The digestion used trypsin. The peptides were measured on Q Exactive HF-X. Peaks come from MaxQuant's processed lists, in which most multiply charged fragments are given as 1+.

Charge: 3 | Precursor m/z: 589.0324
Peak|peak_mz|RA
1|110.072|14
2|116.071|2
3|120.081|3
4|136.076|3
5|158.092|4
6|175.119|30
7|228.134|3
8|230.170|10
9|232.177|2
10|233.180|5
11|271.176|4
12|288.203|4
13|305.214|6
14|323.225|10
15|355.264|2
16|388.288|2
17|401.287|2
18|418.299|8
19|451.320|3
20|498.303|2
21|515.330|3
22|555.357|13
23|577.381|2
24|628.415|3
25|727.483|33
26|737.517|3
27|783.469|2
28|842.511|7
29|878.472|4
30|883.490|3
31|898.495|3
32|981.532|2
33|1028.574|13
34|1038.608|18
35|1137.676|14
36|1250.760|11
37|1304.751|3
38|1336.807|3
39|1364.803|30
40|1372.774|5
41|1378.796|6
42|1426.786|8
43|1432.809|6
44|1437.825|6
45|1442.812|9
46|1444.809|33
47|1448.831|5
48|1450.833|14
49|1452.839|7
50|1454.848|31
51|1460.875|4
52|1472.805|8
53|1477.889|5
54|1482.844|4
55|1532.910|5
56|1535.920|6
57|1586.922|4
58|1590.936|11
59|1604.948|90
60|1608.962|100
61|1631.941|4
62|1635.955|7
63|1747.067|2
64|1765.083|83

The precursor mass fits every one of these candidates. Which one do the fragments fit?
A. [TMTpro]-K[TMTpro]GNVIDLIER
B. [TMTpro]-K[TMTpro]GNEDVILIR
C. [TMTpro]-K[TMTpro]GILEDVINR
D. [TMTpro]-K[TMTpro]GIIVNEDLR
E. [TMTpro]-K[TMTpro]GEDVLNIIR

Candidate E.

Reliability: 99%
Identified fragments: 158.092 [y1-NH3], 175.119 [y1], 271.176 [y2-NH3], 288.203 [y2], 305.214 [whole tag], 401.287 [y3], 498.303 [y4-NH3], 515.330 [y4], 628.415 [y5], 727.483 [y6], 737.517 [b1], 842.511 [y7], 1028.574 [y9], 1038.608 [b4], 1137.676 [b5], 1250.760 [b6], 1336.807 [a7], 1364.803 [b7], 1477.889 [b8], 1765.083 [parent]